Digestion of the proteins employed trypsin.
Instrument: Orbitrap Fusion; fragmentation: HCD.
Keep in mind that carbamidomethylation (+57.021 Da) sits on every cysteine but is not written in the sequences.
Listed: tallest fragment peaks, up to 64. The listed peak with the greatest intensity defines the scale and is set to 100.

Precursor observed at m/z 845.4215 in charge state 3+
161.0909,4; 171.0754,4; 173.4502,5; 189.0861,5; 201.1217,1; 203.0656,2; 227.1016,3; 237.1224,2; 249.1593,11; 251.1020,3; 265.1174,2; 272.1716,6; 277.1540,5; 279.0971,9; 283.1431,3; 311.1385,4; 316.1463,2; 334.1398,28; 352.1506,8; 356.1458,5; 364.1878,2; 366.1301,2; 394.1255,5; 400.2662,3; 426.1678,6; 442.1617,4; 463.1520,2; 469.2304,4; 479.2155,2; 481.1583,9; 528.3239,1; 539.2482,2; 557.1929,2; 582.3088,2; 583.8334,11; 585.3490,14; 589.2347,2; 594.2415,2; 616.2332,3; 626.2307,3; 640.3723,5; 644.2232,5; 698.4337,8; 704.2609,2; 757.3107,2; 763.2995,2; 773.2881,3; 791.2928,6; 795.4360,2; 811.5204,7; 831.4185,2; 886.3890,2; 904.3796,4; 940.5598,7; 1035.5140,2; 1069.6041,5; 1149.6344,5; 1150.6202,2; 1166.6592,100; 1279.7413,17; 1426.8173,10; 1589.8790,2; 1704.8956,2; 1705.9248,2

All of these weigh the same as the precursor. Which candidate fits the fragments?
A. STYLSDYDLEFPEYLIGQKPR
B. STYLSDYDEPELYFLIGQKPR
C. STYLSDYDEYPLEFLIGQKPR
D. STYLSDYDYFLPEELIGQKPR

D

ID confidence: 99%
Peaks accounted for: a2 at 161.0909, b2-H2O at 171.0754, b2 at 189.0861, internal LS at 201.1217, internal SD at 203.0656, internal PE at 227.1016, internal TY-CO at 237.1224, internal YL-CO at 249.1593, internal DY-CO at 251.1020, internal TY at 265.1174, y2 at 272.1716, internal YL at 277.1540, internal DY at 279.0971, internal YF-CO at 283.1431, internal YF at 311.1385, b3-H2O at 334.1398, b3 at 352.1506, internal PEE at 356.1458, internal YLS at 364.1878, internal SDY at 366.1301, internal DYD at 394.1255, y3 at 400.2662, internal DYF at 426.1678, internal YDY at 442.1617, internal LPEE at 469.2304, internal YLSD at 479.2155, internal SDYD at 481.1583, y4 at 528.3239, internal DYFL at 539.2482, internal DYDY at 557.1929, y10++ at 583.8334, y5 at 585.3490, internal YDYF at 589.2347, y11++ at 640.3723, y6 at 698.4337, y13++ at 795.4360, y7 at 811.5204, y8 at 940.5598, y17++ at 1035.5140, y9 at 1069.6041, y10-NH3 at 1149.6344, y10 at 1166.6592, y11 at 1279.7413, y12 at 1426.8173, y13 at 1589.8790, y14 at 1704.8956